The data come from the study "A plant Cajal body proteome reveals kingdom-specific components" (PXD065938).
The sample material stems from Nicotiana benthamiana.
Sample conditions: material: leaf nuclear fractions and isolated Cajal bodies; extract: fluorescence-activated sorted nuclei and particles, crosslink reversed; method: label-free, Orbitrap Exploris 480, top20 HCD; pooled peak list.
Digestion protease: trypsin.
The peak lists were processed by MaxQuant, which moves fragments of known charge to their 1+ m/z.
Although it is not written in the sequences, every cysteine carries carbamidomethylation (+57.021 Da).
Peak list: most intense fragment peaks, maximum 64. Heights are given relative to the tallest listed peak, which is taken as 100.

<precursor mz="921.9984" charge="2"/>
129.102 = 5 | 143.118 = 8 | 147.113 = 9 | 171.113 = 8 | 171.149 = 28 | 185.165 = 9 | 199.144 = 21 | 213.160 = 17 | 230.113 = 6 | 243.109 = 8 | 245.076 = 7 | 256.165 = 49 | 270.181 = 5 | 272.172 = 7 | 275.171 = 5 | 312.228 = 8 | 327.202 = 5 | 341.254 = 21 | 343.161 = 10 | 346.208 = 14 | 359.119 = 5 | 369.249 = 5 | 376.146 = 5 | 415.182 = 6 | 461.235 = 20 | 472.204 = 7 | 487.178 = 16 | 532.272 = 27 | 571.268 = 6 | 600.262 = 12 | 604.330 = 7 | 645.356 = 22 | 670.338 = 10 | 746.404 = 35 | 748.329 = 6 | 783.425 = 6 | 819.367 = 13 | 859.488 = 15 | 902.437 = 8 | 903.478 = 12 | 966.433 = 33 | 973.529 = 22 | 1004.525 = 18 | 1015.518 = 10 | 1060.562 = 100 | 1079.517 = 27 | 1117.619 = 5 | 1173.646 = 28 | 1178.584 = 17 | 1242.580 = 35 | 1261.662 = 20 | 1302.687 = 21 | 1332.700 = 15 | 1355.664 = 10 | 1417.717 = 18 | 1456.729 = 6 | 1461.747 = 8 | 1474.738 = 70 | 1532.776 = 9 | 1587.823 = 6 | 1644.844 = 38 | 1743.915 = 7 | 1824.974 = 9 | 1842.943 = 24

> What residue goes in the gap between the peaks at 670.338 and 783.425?
The match is leucine or isoleucine (L/I): gap 113.087, residue mass 113.084.

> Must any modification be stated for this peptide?
No, none.

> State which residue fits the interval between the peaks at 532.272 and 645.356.
Difference 113.084, in line with leucine or isoleucine (L/I) (residue mass 113.084).

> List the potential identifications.
VVGLGDEISNLTLADAQK
Assignment confidence: high, 99%
Other possibilities: n/a

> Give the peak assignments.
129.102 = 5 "y1-H2O+" | 143.118 = 8 "internal-GL-CO" | 147.113 = 9 "y1+" | 171.113 = 8 "internal-GL" | 171.149 = 28 "a2+" | 185.165 = 9 "?" | 199.144 = 21 "b2+" | 213.160 = 17 "?" | 230.113 = 6 "?" | 243.109 = 8 "?" | 245.076 = 7 "internal-DE" | 256.165 = 49 "b3+" | 270.181 = 5 "internal-VGL" | 272.172 = 7 "?" | 275.171 = 5 "y2+" | 312.228 = 8 "?" | 327.202 = 5 "internal-VGLG" | 341.254 = 21 "a4+" | 343.161 = 10 "internal-GLGD" | 346.208 = 14 "y3+" | 359.119 = 5 "?" | 369.249 = 5 "b4+" | 376.146 = 5 "?" | 415.182 = 6 "internal-LGDE" | 461.235 = 20 "y4+" | 472.204 = 7 "?" | 487.178 = 16 "?" | 532.272 = 27 "y5+" | 571.268 = 6 "?" | 600.262 = 12 "?" | 604.330 = 7 "?" | 645.356 = 22 "y6+" | 670.338 = 10 "b7+" | 746.404 = 35 "y7+" | 748.329 = 6 "?" | 783.425 = 6 "b8+" | 819.367 = 13 "?" | 859.488 = 15 "y8+" | 902.437 = 8 "?" | 903.478 = 12 "?" | 966.433 = 33 "?" | 973.529 = 22 "y9+" | 1004.525 = 18 "?" | 1015.518 = 10 "?" | 1060.562 = 100 "y10+" | 1079.517 = 27 "?" | 1117.619 = 5 "?" | 1173.646 = 28 "y11+" | 1178.584 = 17 "?" | 1242.580 = 35 "?" | 1261.662 = 20 "?" | 1302.687 = 21 "y12+" | 1332.700 = 15 "?" | 1355.664 = 10 "?" | 1417.717 = 18 "y13+" | 1456.729 = 6 "y14-H2O+" | 1461.747 = 8 "?" | 1474.738 = 70 "y14+" | 1532.776 = 9 "?" | 1587.823 = 6 "y15+" | 1644.844 = 38 "y16+" | 1743.915 = 7 "y17+" | 1824.974 = 9 "?" | 1842.943 = 24 "?"

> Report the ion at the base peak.
The peak at m/z 1060.562 comes from y10+, that is, the last 10 residues (SNLTLADAQK), charge 1+.

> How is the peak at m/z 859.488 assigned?
m/z 859.488 corresponds to y8+, i.e. the last 8 residues (LTLADAQK), charge 1+.